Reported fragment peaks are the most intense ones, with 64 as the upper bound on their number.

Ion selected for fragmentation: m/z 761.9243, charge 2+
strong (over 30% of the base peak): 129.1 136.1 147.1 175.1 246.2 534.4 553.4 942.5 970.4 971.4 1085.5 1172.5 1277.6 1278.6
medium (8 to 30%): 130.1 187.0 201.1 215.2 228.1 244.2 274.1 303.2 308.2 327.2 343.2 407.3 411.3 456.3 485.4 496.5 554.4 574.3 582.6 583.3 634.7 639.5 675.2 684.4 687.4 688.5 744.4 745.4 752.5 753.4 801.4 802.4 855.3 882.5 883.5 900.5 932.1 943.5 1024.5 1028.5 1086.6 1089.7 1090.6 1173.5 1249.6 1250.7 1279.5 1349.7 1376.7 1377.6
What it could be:
1) SSQMPRPSVPPLVK - confident
Mods: none | Molecular formula: C67H115N19O19S | Error: +0.2 ppm | Share of listed intensity explained: 41% | Bond coverage: 8 of 13 | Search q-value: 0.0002 | Protein match: Nucleoporin NDC1 (NDC1, Q9BTX1) | Position in protein: 417-430 | Precursor neutral mass: 1521.834 Da
Labelled peaks: y1-H2O at 129.1 | y1 or a2 at 147.1 | b2 at 175.1 | y2-H2O at 228.1 | y2 at 246.2 | b3 at 303.2 | y4 at 456.3 | b10++ at 534.4 | y5 at 553.4 | y5 isotope at 554.4 | b12++ at 639.5 | b6 at 687.4 | b9 at 970.4 | y10 at 1089.7 | y10 isotope at 1090.6 | b12 at 1277.6 | b12 isotope at 1278.6 | b13 at 1376.7 | b13 isotope at 1377.6

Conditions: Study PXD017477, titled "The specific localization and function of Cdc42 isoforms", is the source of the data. Sample from Homo sapiens. The study asks whether the two splice isoforms of CDC42, the ubiquitous (CDC42u) and the brain isoform (CDC42b), bind different partners. GFP-tagged constitutively active forms of each isoform, and a GFP-only control, were expressed in HEK cells and pulled down with GFP-Trap beads. Co-precipitated proteins were identified by LC-MS/MS with 4 replicates per condition. Recorded for this sample: strain: HEK; material: cell lysate; extract: GFP-Trap immunoprecipitation, on-bead trypsin/LysC digest; time: 2 days after transfection. Digestion enzyme: trypsin. These are HCD spectra acquired on Orbitrap Fusion. Low-resolution MS/MS; allow 0.5 m/z on fragment masses.